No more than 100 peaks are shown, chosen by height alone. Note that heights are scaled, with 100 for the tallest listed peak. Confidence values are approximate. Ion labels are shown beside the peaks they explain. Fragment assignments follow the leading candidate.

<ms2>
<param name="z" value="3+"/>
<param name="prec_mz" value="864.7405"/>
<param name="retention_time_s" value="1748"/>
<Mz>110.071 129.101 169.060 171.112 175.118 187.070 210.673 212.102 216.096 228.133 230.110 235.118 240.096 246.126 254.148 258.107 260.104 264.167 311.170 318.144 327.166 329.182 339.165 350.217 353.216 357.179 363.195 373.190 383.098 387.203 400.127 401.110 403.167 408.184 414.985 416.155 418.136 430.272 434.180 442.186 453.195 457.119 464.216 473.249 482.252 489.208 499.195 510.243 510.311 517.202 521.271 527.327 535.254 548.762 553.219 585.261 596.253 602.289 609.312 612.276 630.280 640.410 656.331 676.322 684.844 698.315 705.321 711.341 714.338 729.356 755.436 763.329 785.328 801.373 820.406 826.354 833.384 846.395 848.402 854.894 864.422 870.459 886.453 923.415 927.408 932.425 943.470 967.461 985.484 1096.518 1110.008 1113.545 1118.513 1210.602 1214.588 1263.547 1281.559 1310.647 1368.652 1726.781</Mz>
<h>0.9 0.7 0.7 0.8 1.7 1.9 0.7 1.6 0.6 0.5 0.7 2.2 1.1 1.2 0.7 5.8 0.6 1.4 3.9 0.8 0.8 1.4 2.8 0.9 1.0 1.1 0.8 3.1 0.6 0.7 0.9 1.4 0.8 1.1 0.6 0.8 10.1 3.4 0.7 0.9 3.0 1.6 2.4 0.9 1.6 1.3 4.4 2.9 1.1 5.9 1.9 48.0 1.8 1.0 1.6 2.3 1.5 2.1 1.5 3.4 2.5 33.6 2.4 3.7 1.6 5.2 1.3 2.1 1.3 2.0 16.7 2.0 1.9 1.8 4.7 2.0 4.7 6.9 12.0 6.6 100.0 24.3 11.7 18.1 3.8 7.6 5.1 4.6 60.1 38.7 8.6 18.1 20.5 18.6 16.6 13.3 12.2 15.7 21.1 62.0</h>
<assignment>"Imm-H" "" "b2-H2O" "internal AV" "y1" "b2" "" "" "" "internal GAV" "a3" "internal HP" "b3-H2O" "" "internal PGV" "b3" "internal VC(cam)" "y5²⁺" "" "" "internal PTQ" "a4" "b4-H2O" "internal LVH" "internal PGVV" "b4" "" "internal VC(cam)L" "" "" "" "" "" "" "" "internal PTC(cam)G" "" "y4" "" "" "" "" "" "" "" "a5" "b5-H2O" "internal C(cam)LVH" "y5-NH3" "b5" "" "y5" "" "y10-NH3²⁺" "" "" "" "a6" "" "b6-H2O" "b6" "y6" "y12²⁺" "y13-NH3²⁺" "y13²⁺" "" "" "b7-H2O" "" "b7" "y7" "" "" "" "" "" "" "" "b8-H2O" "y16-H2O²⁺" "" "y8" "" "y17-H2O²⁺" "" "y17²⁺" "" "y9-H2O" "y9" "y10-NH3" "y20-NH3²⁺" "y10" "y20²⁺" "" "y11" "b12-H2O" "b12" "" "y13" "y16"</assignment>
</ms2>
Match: EGAVC(cam)LVHPTC(cam)GPTQDDDIPGVVR
Match probability: 0.99
Could also be: none close
PTMs: carbamidomethylation on C5 and carbamidomethylation on C11
Formula: C108H174N32O38S2
Error: -4.3 ppm
Share of listed intensity explained: 69%
Bonds covered: 18 of 23
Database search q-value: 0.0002
Source protein: sulfate adenylyltransferase (PPAR00522_LOCUS951, A0A7S0UMV0)

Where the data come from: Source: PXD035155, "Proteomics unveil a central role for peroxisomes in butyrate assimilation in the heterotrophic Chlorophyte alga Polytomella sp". The sample under study is from Polytomella sp. SAG 198.80. Experimental condition: strain: SAG 198.80; material: cells; medium: HAP medium with acetate (1 gC/L); time: exponential growth phase. For digestion, trypsin was used. Source instrument: Q Exactive HF.